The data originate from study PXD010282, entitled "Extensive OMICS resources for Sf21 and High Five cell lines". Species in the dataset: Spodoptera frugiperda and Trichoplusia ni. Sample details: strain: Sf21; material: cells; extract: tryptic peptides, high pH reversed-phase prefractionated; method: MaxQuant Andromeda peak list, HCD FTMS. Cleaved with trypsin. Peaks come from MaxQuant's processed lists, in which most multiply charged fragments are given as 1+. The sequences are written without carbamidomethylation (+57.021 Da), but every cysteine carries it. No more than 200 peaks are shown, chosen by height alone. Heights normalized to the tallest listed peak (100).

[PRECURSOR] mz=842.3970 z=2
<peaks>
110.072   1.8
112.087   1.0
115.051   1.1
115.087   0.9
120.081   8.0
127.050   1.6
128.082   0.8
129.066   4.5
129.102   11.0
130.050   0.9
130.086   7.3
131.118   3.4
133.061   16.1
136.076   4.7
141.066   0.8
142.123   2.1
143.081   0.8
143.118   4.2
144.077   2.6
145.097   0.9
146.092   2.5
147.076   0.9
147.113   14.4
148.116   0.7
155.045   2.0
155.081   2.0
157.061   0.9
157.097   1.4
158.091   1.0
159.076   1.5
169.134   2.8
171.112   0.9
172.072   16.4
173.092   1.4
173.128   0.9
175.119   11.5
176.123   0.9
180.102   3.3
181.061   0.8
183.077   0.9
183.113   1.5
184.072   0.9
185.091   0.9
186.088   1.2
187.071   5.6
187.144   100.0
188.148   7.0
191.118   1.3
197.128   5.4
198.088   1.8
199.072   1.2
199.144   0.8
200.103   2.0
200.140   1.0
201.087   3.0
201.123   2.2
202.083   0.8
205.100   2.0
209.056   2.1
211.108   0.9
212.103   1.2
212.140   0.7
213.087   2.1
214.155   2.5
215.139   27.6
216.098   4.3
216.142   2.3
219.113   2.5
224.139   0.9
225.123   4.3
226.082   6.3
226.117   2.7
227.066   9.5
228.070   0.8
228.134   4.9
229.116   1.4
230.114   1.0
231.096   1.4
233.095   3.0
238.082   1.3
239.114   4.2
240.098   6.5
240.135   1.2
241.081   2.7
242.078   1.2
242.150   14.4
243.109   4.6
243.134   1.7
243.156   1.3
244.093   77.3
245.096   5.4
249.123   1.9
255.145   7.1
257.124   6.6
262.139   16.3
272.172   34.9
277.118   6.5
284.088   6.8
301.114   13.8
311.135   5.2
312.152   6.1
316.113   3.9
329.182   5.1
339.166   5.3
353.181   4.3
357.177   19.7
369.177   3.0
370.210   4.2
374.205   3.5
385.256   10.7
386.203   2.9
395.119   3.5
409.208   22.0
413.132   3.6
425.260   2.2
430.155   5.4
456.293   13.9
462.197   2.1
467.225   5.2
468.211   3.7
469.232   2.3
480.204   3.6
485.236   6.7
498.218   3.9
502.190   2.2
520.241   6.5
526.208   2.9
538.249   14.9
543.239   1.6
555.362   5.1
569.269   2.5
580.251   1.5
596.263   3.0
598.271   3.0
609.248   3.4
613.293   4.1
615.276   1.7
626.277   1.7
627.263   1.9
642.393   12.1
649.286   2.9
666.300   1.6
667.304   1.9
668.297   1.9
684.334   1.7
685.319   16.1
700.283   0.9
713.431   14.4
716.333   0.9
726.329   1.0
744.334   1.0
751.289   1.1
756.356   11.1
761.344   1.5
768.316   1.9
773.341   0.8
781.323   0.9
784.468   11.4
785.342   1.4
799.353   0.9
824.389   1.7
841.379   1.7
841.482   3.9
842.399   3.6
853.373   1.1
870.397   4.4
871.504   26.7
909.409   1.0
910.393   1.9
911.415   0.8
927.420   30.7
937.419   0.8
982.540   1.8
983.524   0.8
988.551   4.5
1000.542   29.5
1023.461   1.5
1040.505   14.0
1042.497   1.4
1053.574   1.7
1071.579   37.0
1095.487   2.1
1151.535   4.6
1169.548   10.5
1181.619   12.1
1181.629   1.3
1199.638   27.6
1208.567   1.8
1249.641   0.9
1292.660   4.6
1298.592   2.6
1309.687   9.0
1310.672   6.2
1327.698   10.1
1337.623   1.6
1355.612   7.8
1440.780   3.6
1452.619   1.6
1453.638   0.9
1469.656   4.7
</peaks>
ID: TLNGEELGNAFEFDK
Posterior probability: 0.99
PTMs: none
Theoretical neutral mass: 1682.7788 Da
Precursor mass error: +0.4 ppm
Explained intensity: 36%
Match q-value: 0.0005
Precursor neutral mass: 1682.779 Da
Residues whose order the peaks leave open: T1-L2
Ions assigned: immonium F 120.081, y(1)-H2O 129.102, y(1)-NH3 130.086, y(1) 147.113, y(1) isotope 148.116, a(2) 187.144, a(2) isotope 188.148, b(2)-H2O 197.128, b(2) 215.139, b(2) isotope 216.142, int(GNA) 243.109, y(2) 262.139, int(NGE) 301.114, b(3)-NH3 312.152, int(GEE) 316.113, b(3) 329.182, b(4)-NH3 369.177, b(4) 386.203, y(3) 409.208, int(NGEE) 430.155, int(NAFE) 462.197, b(5)-NH3 498.218, y(4)-H2O 520.241, y(4) 538.249, b(6)-H2O 626.277, b(6)-NH3 627.263, y(5)-H2O 667.304, y(5)-NH3 668.297, y(5) 685.319, y(13)-H2O^2+ 726.329, y(6) 756.356, prec^2+ 842.399, y(7)-NH3 853.373, y(7) 870.397, y(8)-H2O 909.409, y(8)-NH3 910.393, b(9)-NH3 911.415, y(8) 927.420, y(9) 1040.505, y(10)-H2O 1151.535, y(10) 1169.548, y(11) 1298.592, y(12) 1355.612, y(13)-NH3 1452.619, y(13) 1469.656